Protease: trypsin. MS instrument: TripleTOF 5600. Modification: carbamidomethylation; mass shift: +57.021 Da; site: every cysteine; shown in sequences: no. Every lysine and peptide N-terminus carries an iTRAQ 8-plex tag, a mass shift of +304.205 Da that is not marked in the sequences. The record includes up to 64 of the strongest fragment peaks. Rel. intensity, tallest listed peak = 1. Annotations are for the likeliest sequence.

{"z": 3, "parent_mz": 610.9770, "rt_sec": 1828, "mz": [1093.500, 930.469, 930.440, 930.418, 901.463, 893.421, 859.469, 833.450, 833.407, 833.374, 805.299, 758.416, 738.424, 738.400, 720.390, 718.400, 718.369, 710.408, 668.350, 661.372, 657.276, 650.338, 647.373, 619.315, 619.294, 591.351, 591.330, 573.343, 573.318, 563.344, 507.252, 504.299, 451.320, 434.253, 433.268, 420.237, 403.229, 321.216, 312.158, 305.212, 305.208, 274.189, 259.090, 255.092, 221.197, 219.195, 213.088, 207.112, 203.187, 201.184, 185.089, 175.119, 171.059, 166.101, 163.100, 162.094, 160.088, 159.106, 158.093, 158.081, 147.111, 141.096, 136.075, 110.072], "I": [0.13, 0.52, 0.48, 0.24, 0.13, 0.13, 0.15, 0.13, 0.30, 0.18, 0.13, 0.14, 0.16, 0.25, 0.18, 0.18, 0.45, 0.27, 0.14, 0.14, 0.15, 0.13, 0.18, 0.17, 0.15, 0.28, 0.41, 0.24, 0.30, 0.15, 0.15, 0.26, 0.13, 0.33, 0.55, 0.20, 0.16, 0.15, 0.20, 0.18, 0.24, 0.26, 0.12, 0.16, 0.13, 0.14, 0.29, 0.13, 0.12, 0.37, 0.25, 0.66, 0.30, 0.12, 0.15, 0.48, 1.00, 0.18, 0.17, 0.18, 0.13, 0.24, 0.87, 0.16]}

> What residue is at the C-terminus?
The residue is arginine (R).

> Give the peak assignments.
136.075: immonium Y, 158.093: y_1-NH3+, 175.119: y_1+, 274.189: y_2+, 305.208: intact tag, 403.229: y_3+, 433.268: b_1+, 504.299: b_2+, 563.344: a_3+, 573.318: b_3-H2O+, 591.330: b_3+, 619.294: y_5+, 710.408: a_4+, 718.369: y_6+, 720.390: b_4-H2O+, 738.400: b_4+, 833.407: y_7+, 901.463: b_5+, 930.440: y_8+, 1093.500: y_9+

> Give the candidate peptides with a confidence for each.
QASFYPDVSEEVR
Chance of being right: 0.99
Alternatives: none

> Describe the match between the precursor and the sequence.
Against the calculated m/z of 610.9774, the error is -0.6 ppm.

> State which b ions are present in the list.
b1, b2, b3, b4 and b5.